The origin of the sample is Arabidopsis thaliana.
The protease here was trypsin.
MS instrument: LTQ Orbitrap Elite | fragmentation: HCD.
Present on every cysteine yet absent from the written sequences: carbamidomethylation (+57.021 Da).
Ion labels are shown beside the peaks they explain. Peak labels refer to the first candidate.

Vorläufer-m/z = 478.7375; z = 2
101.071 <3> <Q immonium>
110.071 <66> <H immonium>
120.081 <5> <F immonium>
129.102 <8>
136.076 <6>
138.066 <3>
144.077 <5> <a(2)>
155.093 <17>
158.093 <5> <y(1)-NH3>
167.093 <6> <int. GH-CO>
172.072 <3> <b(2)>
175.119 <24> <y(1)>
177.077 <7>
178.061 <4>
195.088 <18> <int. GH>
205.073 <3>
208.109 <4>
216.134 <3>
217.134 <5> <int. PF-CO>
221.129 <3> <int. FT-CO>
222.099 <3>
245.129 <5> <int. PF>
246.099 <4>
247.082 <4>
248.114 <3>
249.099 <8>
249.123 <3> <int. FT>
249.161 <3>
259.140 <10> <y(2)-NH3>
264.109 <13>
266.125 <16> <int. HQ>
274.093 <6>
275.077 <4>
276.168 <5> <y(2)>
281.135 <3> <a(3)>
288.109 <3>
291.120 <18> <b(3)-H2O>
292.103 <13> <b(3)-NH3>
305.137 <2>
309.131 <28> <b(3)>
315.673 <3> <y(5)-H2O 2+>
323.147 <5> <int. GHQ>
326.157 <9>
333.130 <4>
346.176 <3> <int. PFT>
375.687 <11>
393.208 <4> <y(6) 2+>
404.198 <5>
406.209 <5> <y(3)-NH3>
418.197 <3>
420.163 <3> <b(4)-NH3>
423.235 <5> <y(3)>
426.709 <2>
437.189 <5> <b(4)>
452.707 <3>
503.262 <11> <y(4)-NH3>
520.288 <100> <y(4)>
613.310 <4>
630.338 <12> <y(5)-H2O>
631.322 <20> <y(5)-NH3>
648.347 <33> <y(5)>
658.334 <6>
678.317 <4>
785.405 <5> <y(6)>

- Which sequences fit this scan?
  - NGHQPFTR - 99%

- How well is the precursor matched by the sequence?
  The theoretical value, m/z 478.7385, yields a relative error of -2.1 ppm.

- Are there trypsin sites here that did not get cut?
  No.

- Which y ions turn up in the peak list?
  y1, y2, y3, y4, y5 and y6.